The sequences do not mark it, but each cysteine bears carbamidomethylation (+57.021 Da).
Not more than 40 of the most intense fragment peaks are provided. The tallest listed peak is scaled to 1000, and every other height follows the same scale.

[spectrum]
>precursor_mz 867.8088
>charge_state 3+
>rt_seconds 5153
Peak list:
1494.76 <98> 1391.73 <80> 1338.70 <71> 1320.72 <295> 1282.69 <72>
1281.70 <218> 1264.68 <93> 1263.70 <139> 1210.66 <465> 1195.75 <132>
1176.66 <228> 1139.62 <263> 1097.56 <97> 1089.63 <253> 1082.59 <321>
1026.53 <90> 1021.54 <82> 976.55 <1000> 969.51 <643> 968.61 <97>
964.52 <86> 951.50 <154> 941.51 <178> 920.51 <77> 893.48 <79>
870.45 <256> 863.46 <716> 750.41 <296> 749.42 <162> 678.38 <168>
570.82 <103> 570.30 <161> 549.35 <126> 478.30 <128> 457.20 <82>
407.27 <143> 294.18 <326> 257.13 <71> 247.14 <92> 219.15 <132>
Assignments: 294.18 y2 +FK; 407.27 y3 +I; 478.30 y4 +A; 549.35 y5 +A; 678.38 y6 +E; 749.42 y7 +A; 863.46 y8 +N; 976.55 y9 +L; 1089.63 y10 +I; 1176.66 y11 +S; 1263.70 y12 +S; 1320.72 y13 +G; 247.14 b2 +FV; 870.45 b8; 969.51 b9 +V; 1082.59 b10 +I; 1139.62 b11 +G; 1210.66 b12 +A; 1281.70 b13 +A; 1338.70 b14 +G; 951.50 b9-H2O; 1264.68 b13-NH3; 1494.76 b16-H2O; 219.15 a2; 257.13 int GAAG
Putative peptide: FVALSHNTVIGAAGSSILNAEAAIFK
Probability correct: 99%
Mods: none
Formula: C118H189N31O35
Mass error: +3.2 ppm
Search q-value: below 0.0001
Protein: Aspartate-semialdehyde dehydrogenase (SMACR_01246, A0A8S8ZET6)
Species: Sordaria macrospora
Neutral mass: 2600.405 Da
Stretches of unproven order: F1-V2, A3-T8, F25-K26

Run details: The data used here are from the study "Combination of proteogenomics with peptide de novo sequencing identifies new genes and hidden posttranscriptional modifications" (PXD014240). The sample was obtained from Sordaria macrospora. Recorded for this sample: strain: R19027 (wild type); genotype: wild type; genome: PRJNA391581; material: mycelium; time: 7 days; medium: BMM liquid medium; method: trypsin digestion, pH 8. Cleavage enzyme: trypsin.